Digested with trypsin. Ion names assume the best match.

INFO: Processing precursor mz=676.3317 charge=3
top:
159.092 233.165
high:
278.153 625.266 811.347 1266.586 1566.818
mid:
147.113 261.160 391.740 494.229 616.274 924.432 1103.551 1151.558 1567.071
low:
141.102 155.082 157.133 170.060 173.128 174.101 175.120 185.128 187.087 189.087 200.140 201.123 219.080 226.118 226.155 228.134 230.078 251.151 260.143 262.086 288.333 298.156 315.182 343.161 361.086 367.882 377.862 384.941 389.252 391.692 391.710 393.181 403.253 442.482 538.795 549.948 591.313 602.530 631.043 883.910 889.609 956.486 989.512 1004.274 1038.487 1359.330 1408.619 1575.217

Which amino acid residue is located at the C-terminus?
Lysine (K).

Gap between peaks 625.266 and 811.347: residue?
The gap is 186.081, which matches tryptophan (W), residue mass 186.079.

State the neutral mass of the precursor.
Neutral mass: 2025.973 Da; formula: (m/z − 1.00728) × 3.

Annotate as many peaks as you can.
y1 +K (147.11); y2 +M (278.15); y3 +D (393.18); y4 +T (494.23); y5 +M (625.27); y6 +W (811.35); y7 +I (924.43); y9 +LN (1151.56); y10 +D (1266.59); y14(2+) (883.91); b2 +FL (261.16); b8 (989.51); b9 +N (1103.55); y2-H2O (260.14); a2 (233.17); LA-CO internal (157.13); LA internal (185.13); LN-CO internal (200.14); LN internal (228.13); WK internal (315.18); DLN internal (343.16); imm. W (159.09)

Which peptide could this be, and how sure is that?
FLADWKDLNIWMTDMK (firm, 99%)